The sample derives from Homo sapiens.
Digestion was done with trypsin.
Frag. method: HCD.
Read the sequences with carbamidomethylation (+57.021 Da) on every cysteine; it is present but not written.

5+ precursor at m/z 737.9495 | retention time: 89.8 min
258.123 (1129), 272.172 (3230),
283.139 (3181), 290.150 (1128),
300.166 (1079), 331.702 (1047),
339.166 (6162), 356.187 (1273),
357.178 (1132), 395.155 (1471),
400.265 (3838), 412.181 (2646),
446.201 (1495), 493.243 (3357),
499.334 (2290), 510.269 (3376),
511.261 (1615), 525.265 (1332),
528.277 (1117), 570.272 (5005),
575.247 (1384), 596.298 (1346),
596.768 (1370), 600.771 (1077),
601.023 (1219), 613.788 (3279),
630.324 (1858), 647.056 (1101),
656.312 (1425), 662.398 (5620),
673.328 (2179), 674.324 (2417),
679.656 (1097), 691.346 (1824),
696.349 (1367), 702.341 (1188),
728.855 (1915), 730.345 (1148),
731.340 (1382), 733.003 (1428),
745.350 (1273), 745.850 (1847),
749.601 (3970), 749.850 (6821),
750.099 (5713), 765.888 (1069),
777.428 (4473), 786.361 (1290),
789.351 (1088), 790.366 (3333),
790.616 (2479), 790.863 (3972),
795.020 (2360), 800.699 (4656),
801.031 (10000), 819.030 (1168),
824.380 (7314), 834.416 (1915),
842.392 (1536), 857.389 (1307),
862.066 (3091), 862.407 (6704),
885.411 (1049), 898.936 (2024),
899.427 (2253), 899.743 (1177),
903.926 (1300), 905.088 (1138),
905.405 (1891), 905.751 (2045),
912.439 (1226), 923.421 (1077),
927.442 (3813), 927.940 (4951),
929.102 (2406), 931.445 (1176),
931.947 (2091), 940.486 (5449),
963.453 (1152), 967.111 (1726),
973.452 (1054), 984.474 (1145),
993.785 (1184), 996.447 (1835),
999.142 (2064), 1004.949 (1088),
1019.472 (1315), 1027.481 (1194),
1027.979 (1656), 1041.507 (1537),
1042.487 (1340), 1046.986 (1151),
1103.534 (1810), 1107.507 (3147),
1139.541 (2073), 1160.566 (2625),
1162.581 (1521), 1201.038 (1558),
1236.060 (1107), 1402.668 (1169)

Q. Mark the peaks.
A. 272.172 [y2 +PR]; 400.265 [y3 +K]; 499.334 [y4 +V]; 662.398 [y5 +Y]; 331.702 [y5++]; 777.428 [y6 +D]; 940.486 [y7 +Y]; 1103.534 [y8 +Y]; 1160.566 [y9 +G]; 1402.668 [y11 +NQ]; 765.888 [y12++ +K]; 834.416 [y13++ +H]; 898.936 [y14++ +E]; 963.453 [y15++ +E]; 1027.481 [y16++ +Q]; 1107.507 [y17++ +C]; 800.699 [y18+++ +W]; 1236.060 [y19++ +A]; 824.380 [y19+++]; 862.066 [y20+++ +L]; 905.088 [y21+++ +E]; 999.142 [y24+++ +PNA]; 528.277 [b4]; 691.346 [b5 +Y]; 510.269 [b4-H2O]; 511.261 [b4-NH3]; 673.328 [b5-H2O]; 674.324 [b5-NH3]; 885.411 [b7-NH3]; 283.139 [int(PNA)]; 412.181 [int(PNAE)]; 446.201 [int(YPNA)]; 525.265 [int(PNAEL)]; 801.031 [y18+++ isotope]; 862.407 [y20+++ isotope]; 1027.979 [y16++ isotope]

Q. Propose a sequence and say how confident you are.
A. [+43.0058]-EVQKYPNAELAWCQEEHKNQGYYDYVKPR
Chance of being right: 0.99
Other possibilities: n/a

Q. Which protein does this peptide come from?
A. 2-oxoglutarate dehydrogenase complex component E1 (OGDH, Q02218), residues 944 to 972.

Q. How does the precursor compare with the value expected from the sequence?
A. m/z calculated: 737.9484. Resulting error: +1.5 ppm.

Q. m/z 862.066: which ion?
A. Peak at m/z 862.066, assigned y20+++: the last 20 residues (LAWCQEEHKNQGYYDYVKPR), charge 3+.